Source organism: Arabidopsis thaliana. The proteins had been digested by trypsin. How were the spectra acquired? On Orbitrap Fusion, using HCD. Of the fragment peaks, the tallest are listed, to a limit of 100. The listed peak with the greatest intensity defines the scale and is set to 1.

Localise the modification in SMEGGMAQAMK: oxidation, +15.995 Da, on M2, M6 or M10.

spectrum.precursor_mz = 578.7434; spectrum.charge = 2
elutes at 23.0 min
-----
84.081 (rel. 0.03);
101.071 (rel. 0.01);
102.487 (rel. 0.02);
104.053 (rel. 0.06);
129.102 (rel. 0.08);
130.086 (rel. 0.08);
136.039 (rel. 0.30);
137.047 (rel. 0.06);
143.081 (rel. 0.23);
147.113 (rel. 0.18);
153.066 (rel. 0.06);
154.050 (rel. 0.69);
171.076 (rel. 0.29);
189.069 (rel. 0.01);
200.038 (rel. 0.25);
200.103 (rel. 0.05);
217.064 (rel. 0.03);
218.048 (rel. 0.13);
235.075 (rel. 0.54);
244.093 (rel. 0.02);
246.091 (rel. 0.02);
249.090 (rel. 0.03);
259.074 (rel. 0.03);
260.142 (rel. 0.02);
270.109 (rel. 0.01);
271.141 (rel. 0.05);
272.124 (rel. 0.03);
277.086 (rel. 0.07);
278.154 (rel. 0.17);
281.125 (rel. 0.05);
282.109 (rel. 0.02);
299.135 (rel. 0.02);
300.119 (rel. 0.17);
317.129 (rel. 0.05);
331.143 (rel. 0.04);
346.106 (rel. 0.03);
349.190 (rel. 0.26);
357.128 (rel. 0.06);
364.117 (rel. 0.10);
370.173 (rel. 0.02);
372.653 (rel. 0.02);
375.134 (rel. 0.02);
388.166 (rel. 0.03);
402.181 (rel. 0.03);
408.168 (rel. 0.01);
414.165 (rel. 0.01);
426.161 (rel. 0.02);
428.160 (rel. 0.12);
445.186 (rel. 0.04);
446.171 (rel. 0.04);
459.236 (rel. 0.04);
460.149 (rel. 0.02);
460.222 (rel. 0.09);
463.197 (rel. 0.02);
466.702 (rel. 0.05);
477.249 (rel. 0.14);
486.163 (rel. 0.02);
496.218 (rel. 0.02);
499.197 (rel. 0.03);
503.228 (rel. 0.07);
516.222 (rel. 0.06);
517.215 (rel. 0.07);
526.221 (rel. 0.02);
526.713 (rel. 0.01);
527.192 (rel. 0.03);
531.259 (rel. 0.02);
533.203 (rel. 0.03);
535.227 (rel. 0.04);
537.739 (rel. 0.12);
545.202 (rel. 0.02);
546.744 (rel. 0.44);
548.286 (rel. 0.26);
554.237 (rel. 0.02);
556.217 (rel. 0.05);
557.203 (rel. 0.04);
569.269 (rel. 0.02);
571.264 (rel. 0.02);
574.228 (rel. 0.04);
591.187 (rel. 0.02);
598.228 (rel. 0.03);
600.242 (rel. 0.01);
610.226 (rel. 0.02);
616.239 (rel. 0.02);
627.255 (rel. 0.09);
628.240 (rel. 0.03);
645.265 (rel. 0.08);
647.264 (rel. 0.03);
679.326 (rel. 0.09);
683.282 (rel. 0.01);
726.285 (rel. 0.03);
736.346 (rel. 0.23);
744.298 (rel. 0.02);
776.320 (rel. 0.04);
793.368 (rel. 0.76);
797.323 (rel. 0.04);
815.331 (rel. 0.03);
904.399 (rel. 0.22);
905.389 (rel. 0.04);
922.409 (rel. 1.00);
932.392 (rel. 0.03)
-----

M2, not M6, is consistent with b2 at 235.075, y8 at 793.368 and y9 at 922.409. Evidence: b2 at 235.075, y8 at 793.368 and y9 at 922.409. Fits M2. Does not fit M10. Result: site M2, SM[+15.9949]EGGMAQAMK.

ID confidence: 99%
Annotation:
m/z 84.08: imm(K-NH3)
m/z 101.07: imm(Q)
m/z 104.05: imm(M)
m/z 129.10: y1-H2O
m/z 130.09: y1-NH3
m/z 147.11: y1
m/z 171.08: b2-CH4SO
m/z 189.07: internal GM
m/z 200.10: internal AQ
m/z 217.06: b2-H2O
m/z 235.08: b2
m/z 244.09: internal EGG
m/z 246.09: internal GGM
m/z 249.09: internal M[+15.9949]E-CO
m/z 259.07: internal M[+15.9949]E-H2O
m/z 260.14: y2-H2O
m/z 271.14: internal AQA
m/z 277.09: internal M[+15.9949]E
m/z 278.15: y2
m/z 300.12: b3-CH4SO
m/z 317.13: internal GGMA
m/z 331.14: internal MAQ
m/z 346.11: b3-H2O
m/z 349.19: y3
m/z 364.12: b3
m/z 375.13: internal EGGM
m/z 388.17: internal GMAQ
m/z 402.18: internal MAQA
m/z 414.17: b5-CH4SO
m/z 459.24: y4-H2O
m/z 460.15: b5-H2O
m/z 460.22: y4-NH3
m/z 477.25: y4
m/z 503.23: y10-CH4SO++
m/z 526.22: y10-H2O++
m/z 526.71: y10-NH3++
m/z 531.26: y5-NH3
m/z 535.23: y10++
m/z 545.20: b6-CH4SO
m/z 546.74: precursor-CH4SO++
m/z 548.29: y5
m/z 591.19: b6-H2O
m/z 616.24: b7-CH4SO
m/z 679.33: y6
m/z 736.35: y7
m/z 744.30: b8-CH4SO
m/z 793.37: y8
m/z 815.33: b9-CH4SO
m/z 904.40: y9-H2O
m/z 905.39: y9-NH3
m/z 922.41: y9